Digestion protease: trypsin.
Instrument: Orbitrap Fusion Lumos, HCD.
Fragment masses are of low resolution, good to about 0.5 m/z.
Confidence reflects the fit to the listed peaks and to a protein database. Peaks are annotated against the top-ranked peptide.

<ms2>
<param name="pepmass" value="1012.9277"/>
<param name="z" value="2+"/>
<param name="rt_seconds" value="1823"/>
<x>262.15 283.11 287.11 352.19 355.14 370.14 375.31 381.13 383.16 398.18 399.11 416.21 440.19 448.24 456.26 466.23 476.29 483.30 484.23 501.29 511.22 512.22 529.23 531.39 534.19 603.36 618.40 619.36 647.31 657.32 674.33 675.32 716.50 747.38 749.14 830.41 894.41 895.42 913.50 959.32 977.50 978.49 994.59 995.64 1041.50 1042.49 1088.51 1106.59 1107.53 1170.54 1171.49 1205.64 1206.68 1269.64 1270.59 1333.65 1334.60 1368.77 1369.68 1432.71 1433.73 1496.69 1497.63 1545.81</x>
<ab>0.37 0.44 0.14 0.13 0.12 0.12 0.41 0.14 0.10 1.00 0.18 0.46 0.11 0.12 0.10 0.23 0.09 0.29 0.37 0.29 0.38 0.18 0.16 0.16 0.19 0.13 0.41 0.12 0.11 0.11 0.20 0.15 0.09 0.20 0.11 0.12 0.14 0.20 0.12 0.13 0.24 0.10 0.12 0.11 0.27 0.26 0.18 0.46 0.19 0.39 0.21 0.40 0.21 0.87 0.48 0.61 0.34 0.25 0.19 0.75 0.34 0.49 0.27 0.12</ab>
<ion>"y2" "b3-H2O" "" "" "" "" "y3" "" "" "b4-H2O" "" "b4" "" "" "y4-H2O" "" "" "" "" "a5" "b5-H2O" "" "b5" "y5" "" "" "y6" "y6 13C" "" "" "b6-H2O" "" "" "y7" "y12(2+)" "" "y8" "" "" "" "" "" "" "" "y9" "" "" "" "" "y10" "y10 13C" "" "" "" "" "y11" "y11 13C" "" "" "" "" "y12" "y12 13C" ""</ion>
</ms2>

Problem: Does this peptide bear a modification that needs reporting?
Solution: Yes, this peptide has oxidation on M9 and oxidation on M10.

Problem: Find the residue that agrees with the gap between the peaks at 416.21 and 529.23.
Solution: Measured gap 113.02 versus residue mass 113.08: a match to leucine or isoleucine (L/I).

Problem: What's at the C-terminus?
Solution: Lysine (K)

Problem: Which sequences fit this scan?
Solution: EGNDLYYEM(+15.99)M(+15.99)ESGVIDK [confident, 99%]

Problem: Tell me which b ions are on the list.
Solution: b4 and b5.